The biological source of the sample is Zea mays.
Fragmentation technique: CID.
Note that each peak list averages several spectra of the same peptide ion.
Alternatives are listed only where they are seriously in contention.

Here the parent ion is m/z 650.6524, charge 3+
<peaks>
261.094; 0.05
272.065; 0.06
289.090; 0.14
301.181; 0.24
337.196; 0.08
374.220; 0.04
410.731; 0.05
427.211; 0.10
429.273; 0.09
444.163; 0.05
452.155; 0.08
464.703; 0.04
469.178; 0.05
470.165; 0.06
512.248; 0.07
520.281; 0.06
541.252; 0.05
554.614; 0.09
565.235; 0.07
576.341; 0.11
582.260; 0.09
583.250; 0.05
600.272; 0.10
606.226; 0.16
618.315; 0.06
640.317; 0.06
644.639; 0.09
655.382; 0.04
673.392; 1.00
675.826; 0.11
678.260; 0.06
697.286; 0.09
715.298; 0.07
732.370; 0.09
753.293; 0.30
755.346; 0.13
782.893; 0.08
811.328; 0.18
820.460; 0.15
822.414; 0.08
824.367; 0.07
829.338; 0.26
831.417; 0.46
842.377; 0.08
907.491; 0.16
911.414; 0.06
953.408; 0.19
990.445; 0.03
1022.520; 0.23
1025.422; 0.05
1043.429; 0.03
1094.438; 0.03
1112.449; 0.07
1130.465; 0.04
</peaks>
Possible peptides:
#1 QC(+57.02)PTIDGGVDSFPFKPGK: very high
Modified residues: carbamidomethylation on C2; Elemental formula: C87H132N22O27S; Calculated monoisotopic mass: 1948.9353 Da; Bonds covered: 13 of 17; Order taken from the database: Q1-C2, P16-K18
Identified fragments: 673.392 = y6, 831.417 = y16++, 829.338 = b8, 301.181 = y3, 1022.520 = y9, 811.328 = b8-H2O, 907.491 = y8, 820.460 = y7, 289.090 = b2, 675.826 = y13++, 576.341 = y5, 600.272 = b5, 427.211 = internal-PTID, 644.639 = parent-H2O+++, 697.286 = b6-H2O, 429.273 = y4, 732.370 = y14++, 582.260 = b5-H2O, 554.614 = y16+++, 337.196 = y6++, 782.893 = y15++, 822.414 = y16-H2O++, 1112.449 = b11-H2O, 715.298 = b6, 272.065 = b2-NH3, 520.281 = internal-FPFK, 470.165 = b4-NH3, 618.315 = y12++, 410.731 = y7++, 583.250 = b5-NH3, 469.178 = b4-H2O, 1025.422 = b10-H2O, 261.094 = a2, 541.252 = internal-PTIDGG, 1130.465 = b11, 1043.429 = b10